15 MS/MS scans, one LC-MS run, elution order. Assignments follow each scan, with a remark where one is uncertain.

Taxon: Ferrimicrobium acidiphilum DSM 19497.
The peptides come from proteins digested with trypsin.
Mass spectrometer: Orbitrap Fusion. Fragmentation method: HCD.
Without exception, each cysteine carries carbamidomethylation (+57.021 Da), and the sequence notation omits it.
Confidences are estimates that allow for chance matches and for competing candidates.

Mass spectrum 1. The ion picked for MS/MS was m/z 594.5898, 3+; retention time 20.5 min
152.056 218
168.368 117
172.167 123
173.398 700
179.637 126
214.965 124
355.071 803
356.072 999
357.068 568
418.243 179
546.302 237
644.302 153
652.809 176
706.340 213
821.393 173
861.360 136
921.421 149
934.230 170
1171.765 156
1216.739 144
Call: TCESPGTGATNCGAGVSR (prob. 90%)
Modifications: only the fixed ones | Formula: C67H112N24O29S2 | Mass error: +0.4 ppm | Protein's organism: Ferrimicrobium acidiphilum | Measured neutral mass: 1780.748 Da | Order not fixed by the main ion series: T1-S4, P5-A9, T10-N11, G13-A14, G15-R18
Identified fragments:
- 418.243: y4
- 546.302: y6
- 644.302: y14-NH3 2+
- 652.809: y14 2+
- 706.340: y7
- 921.421: y9

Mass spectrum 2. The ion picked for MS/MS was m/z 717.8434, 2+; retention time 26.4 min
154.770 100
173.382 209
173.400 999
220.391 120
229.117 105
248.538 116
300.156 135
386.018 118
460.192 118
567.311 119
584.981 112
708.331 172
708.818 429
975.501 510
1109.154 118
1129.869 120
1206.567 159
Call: VEACPTEAITESK (prob. 80%); anything else (prob. 20%)
Measured neutral mass: 1433.672 Da
Identified fragments:
- 229.117: b2
- 300.156: b3
- 460.192: b4
- 975.501: y9
- 1206.567: y11

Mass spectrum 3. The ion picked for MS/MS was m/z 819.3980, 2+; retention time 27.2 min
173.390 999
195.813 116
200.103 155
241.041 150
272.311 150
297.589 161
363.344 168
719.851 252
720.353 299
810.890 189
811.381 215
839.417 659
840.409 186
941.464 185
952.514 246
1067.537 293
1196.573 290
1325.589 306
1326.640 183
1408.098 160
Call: AQLEEN(deam)LGAQAAHER (prob. 90%)
Modifications: deamidation on N6 | Formula: C67H108N22O26 | Mass error: +0.6 ppm | Protein's organism: Ferrimicrobium acidiphilum | Measured neutral mass: 1636.781 Da | Order not fixed by the main ion series: A1-Q2, G8-R15
Identified fragments:
- 200.103: b2
- 719.851: y13 2+
- 720.353: y13 2+ 13C
- 810.890: prec-NH3 2+
- 839.417: y8
- 952.514: y9
- 1067.537: y10
- 1196.573: y11
- 1325.589: y12

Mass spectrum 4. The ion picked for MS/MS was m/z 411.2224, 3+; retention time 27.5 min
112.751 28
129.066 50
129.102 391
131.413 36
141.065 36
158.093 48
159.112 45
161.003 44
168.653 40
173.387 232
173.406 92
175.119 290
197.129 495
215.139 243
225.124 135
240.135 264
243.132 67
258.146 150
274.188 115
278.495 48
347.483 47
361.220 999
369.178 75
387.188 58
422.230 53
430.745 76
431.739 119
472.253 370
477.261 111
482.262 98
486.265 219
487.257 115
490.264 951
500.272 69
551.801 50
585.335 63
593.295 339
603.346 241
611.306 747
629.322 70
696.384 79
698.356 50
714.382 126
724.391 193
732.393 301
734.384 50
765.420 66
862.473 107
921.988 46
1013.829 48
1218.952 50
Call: Q(deam)LEKEIQ(deam)SVR (prob. 99%)
Modifications: deamidation on Q1 and deamidation on Q7 | Formula: C52H90N14O20 | Mass error: -0.2 ppm | Protein's organism: Ferrimicrobium acidiphilum | Measured neutral mass: 1230.645 Da | Order not fixed by the main ion series: none
Identified fragments:
- 158.093: y1-NH3
- 175.119: y1
- 215.139: a2
- 225.124: b2-H2O
- 240.135: int EK-H2O
- 243.132: b2
- 258.146: int EK
- 274.188: y2
- 361.220: y3
- 369.178: int EKE-H2O
- 387.188: int EKE
- 422.230: y7-NH3 2+
- 430.745: y7 2+
- 472.253: y4-H2O
- 482.262: b4-H2O
- 486.265: y8-H2O 2+
- 490.264: y4
- 500.272: b4
- 551.801: y9 2+
- 585.335: y5-H2O
- 603.346: y5
- 611.306: b5-H2O
- 629.322: b5
- 714.382: y6-H2O
- 724.391: b6-H2O
- 732.393: y6

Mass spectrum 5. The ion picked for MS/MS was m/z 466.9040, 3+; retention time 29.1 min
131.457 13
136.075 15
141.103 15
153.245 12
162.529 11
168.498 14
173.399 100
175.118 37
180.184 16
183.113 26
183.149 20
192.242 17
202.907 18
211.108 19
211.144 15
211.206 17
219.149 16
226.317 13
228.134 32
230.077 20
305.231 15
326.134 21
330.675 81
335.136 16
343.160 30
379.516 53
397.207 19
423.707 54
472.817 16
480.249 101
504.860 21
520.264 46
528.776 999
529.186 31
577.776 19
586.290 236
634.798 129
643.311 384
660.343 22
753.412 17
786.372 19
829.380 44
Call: INDPLADAERER (prob. 99%)
Modifications: none | Formula: C57H95N19O22 | Mass error: +0.2 ppm | Protein's organism: Ferrimicrobium acidiphilum | Measured neutral mass: 1397.690 Da | Order not fixed by the main ion series: A6-D7, A8-E11
Identified fragments:
- 175.118: y1
- 183.149: int PL-CO
- 211.108: b2-NH3
- 211.144: int PL
- 228.134: b2
- 230.077: int ND
- 326.134: b3-NH3
- 330.675: y5 2+
- 343.160: b3
- 397.207: int DPLA
- 423.707: y7 2+
- 480.249: y8 2+
- 520.264: y9-NH3 2+
- 528.776: y9 2+
- 577.776: y10-NH3 2+
- 586.290: y10 2+
- 634.798: y11-NH3 2+
- 643.311: y11 2+
- 660.343: y5
- 829.380: y7-NH3

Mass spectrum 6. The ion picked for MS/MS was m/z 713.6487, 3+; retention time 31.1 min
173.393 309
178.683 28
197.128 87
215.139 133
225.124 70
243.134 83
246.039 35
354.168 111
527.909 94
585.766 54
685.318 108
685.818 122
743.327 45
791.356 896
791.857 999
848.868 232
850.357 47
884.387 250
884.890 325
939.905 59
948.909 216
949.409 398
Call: ELEADPDAEEGRFSMESAR (prob. 90%)
Modifications: none | Formula: C87H135N25O36S | Mass error: +1.0 ppm | Protein's organism: Ferrimicrobium acidiphilum | Measured neutral mass: 2137.924 Da | Order not fixed by the main ion series: E1-L2, P6-D7, A8-R19
Identified fragments:
- 215.139: a2
- 225.124: b2-H2O
- 243.134: b2
- 354.168: b3-H2O
- 685.318: y12 2+
- 685.818: y12 2+ 13C
- 791.356: y14 2+
- 791.857: y14 2+ 13C
- 848.868: y15 2+
- 884.387: y16 2+
- 884.890: y16 2+ 13C
- 939.905: y17-H2O 2+
- 948.909: y17 2+
- 949.409: y17 2+ 13C

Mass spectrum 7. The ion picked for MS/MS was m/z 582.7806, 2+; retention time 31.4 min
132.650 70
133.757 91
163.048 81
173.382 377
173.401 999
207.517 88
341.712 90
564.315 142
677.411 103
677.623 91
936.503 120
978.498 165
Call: ADDGELTPHPL (prob. 90%)
Modifications: none | Formula: C50H77N13O19 | Mass error: +0.7 ppm | Protein's organism: Ferrimicrobium acidiphilum | Measured neutral mass: 1163.547 Da | Order not fixed by the main ion series: A1-D2, D3-E5, T7-L11
Identified fragments:
- 564.315: y5
- 677.411: y6
- 978.498: y9

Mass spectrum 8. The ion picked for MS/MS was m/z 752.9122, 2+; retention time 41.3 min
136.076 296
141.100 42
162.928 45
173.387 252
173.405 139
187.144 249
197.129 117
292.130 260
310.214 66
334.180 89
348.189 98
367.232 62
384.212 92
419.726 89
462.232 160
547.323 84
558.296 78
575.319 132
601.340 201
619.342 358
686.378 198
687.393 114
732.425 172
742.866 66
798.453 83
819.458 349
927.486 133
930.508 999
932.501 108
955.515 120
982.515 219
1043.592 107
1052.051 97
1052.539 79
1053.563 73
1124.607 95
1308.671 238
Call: GIYQIPFPGGTGLGK (prob. 85%); anything else (prob. 15%)
Modifications: none | Formula: C71H109N17O19 | Mass error: +0.9 ppm | Protein's organism: Ferrimicrobium acidiphilum | Measured neutral mass: 1503.810 Da | Order not fixed by the main ion series: G1-Y3, P6-F7, P8-K15
Identified fragments:
- 136.076: immonium Y
- 334.180: b3
- 462.232: b4
- 547.323: a5
- 558.296: b5-NH3
- 575.319: b5
- 686.378: y8
- 930.508: y10
- 955.515: b9-H2O
- 1043.592: y11

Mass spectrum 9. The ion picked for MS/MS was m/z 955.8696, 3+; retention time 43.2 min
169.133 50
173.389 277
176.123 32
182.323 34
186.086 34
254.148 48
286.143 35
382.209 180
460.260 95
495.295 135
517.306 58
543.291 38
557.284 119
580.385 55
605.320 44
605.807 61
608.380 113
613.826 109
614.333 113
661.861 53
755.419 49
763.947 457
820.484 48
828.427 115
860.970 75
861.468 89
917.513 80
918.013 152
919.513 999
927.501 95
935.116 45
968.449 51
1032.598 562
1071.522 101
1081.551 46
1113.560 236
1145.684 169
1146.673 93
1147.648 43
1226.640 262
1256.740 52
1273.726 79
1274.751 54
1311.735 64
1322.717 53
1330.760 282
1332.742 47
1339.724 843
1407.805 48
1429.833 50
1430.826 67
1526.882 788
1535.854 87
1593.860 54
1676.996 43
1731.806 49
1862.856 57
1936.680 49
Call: KINSEGAQVGELLPVGQILPTSTSVSLK (prob. 90%)
Modifications: none | Formula: C126H217N33O42 | Mass error: +0.4 ppm | Protein's organism: Ferrimicrobium acidiphilum | Measured neutral mass: 2864.587 Da | Order not fixed by the main ion series: K1-E5, G6-Q8, G10-E11, G16-Q17, P20-K28
Identified fragments:
- 286.143: int VGE
- 382.209: int PVGQ
- 460.260: y9 2+
- 495.295: int PVGQI
- 557.284: b11 2+
- 608.380: int PVGQIL
- 613.826: b12 2+
- 614.333: b12 2+ 13C
- 661.861: b13-NH3 2+
- 763.947: y15 2+
- 820.484: y16 2+
- 828.427: b8
- 860.970: b17 2+
- 861.468: b17 2+ 13C
- 917.513: b18 2+
- 918.013: b18 2+ 13C
- 919.513: y9
- 927.501: b9
- 1032.598: y10
- 1113.560: b11
- 1145.684: y11
- 1147.648: y23 2+
- 1226.640: b12
- 1311.735: a13
- 1330.760: y13
- 1339.724: b13
- 1429.833: y14
- 1430.826: y14 13C
- 1526.882: y15
- 1535.854: b15

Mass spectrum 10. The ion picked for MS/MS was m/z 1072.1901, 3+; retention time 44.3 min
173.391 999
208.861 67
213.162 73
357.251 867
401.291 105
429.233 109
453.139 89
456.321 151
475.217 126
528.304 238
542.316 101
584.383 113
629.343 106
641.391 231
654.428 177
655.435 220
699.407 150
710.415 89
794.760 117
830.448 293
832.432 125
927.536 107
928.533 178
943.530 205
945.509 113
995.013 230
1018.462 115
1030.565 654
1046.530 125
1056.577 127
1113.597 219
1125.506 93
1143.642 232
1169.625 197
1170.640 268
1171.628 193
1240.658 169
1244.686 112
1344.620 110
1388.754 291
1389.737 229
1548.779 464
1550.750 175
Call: LVSEVLSSN(deam)GSTSM(ox)ASVCGSTLSLMDAGVPIK (prob. 90%)
Modifications: deamidation on N9 and oxidation on M14 | Formula: C133H228N34O51S3 | Mass error: +0.9 ppm | Protein's organism: Ferrimicrobium acidiphilum | Measured neutral mass: 3213.548 Da | Order not fixed by the main ion series: L1-V2, S3-E4, S7-V17, G19-S20, A27-G28, P30-K32
Identified fragments:
- 213.162: b2
- 357.251: y3
- 429.233: b4
- 456.321: y4
- 528.304: b5
- 584.383: y6
- 641.391: b6
- 699.407: y7
- 710.415: b7-H2O
- 830.448: y8
- 943.530: y9
- 1030.565: y10
- 1143.642: y11
- 1244.686: y12
- 1388.754: y14
- 1548.779: y15

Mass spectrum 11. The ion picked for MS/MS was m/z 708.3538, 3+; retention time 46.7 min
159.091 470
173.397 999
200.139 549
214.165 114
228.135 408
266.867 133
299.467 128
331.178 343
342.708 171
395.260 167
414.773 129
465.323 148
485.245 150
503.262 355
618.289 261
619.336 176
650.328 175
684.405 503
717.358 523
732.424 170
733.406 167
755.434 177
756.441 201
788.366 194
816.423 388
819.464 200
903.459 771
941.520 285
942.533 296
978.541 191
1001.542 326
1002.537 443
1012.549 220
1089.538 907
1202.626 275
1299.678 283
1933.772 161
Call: NLSTYASSPIWSVVDGPW(ox)K (prob. 70%); anything else (prob. 30%)
Measured neutral mass: 2122.040 Da
Identified fragments:
- 159.091: immonium W
- 200.139: a2
- 228.135: b2
- 331.178: y2-H2O
- 503.262: y4
- 618.289: y5
- 717.358: y6
- 816.423: y7
- 903.459: y8
- 1089.538: y9
- 1202.626: y10
- 1299.678: y11

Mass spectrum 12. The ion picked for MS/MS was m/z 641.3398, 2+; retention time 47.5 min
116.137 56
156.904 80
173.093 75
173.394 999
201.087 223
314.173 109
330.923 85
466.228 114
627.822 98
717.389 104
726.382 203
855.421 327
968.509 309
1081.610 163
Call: AEIIEFLTW(diox)K (prob. 85%); anything else (prob. 15%)
Modifications: dioxidation on W9 | Formula: C61H92N12O18 | Mass error: -0.2 ppm | Protein's organism: Ferrimicrobium acidiphilum | Measured neutral mass: 1280.665 Da | Order not fixed by the main ion series: A1-E2, F6-L7, T8-K10
Identified fragments:
- 173.093: a2
- 201.087: b2
- 314.173: b3
- 466.228: y3
- 726.382: y5
- 855.421: y6
- 968.509: y7
- 1081.610: y8

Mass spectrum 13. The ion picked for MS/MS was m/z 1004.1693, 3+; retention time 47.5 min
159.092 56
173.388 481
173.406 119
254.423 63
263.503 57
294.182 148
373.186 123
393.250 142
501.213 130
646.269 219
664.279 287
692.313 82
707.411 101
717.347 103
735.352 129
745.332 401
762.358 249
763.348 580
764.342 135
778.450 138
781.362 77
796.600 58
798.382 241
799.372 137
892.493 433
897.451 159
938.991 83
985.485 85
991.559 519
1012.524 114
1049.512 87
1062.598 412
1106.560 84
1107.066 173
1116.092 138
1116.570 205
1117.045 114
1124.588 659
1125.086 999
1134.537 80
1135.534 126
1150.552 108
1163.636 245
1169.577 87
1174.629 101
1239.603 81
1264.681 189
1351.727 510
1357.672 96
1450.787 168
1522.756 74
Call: AN(deam)WGAYVPGAFPDNVVSTTAVNANTVVFK (prob. 90%)
Modifications: deamidation on N2 | Formula: C138H204N34O42 | Mass error: -0.4 ppm | Protein's organism: Ferrimicrobium acidiphilum | Measured neutral mass: 3009.486 Da | Order not fixed by the main ion series: A1-A5, P8-F11, P12-V15, N24-V26, F28-K29
Identified fragments:
- 159.092: immonium W
- 294.182: y2
- 373.186: int PGAF
- 393.250: y3
- 501.213: b5
- 646.269: b6-H2O
- 664.279: b6
- 707.411: y6
- 735.352: a7
- 745.332: b7-H2O
- 763.348: b7
- 778.450: y7
- 892.493: y8
- 991.559: y9
- 1062.598: y10
- 1116.092: y22-NH3 2+
- 1124.588: y22 2+
- 1125.086: y22 2+ 13C
- 1135.534: b11
- 1163.636: y11
- 1264.681: y12
- 1351.727: y13
- 1450.787: y14

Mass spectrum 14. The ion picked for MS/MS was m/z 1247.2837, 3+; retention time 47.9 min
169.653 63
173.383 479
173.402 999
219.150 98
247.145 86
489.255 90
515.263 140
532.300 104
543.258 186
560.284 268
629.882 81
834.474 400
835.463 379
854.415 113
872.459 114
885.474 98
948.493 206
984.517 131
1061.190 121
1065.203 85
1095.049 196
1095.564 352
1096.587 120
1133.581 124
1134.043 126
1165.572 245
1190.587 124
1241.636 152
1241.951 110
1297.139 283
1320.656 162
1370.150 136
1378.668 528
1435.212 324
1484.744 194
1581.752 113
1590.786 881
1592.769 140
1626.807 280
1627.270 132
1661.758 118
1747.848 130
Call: FVAGNAPDVIYVNN(deam)GGESSTFMADHVLVPLNSYIK (prob. 55%); FVAGNAPDVIYVNNGGESSTFMADHVLVPLN(deam)SYIK (prob. 5%); anything else (prob. 40%)
Too few site-determining ions to place the modification firmly.
Measured neutral mass: 3738.829 Da
Identified fragments (first sequence):
- 219.150: a2
- 247.145: b2
- 543.258: b6-NH3
- 560.284: b6
- 834.474: y7
- 984.517: b10
- 1190.587: y22 2+
- 1297.139: y24 2+
- 1370.150: y25-NH3 2+
- 1378.668: y25 2+
- 1435.212: y26 2+
- 1484.744: y27 2+
- 1590.786: y29 2+

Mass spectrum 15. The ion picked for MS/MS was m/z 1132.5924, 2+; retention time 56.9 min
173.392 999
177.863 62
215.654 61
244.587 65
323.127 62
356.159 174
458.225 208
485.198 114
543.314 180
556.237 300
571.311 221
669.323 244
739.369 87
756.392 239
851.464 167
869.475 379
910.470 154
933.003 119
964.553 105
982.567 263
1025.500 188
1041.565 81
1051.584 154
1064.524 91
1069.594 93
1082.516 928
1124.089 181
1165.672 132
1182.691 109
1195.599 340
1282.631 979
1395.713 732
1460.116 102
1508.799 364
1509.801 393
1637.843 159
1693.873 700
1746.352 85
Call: LAESGIGQLLSLGDQILAEHAQ(deam) (prob. 70%); anything else (prob. 30%)
Measured neutral mass: 2263.170 Da
Identified fragments:
- 356.159: y3
- 458.225: b5
- 485.198: y4
- 543.314: a6
- 556.237: y5
- 571.311: b6
- 669.323: y6
- 739.369: b8-NH3
- 756.392: b8
- 851.464: b9-H2O
- 869.475: b9
- 910.470: y8
- 964.553: b10-H2O
- 982.567: b10
- 1025.500: y9
- 1051.584: b11-H2O
- 1069.594: b11
- 1082.516: y10
- 1124.089: prec-NH3 2+
- 1182.691: b12
- 1195.599: y11
- 1282.631: y12
- 1395.713: y13
- 1508.799: y14
- 1509.801: y14 13C
- 1693.873: y16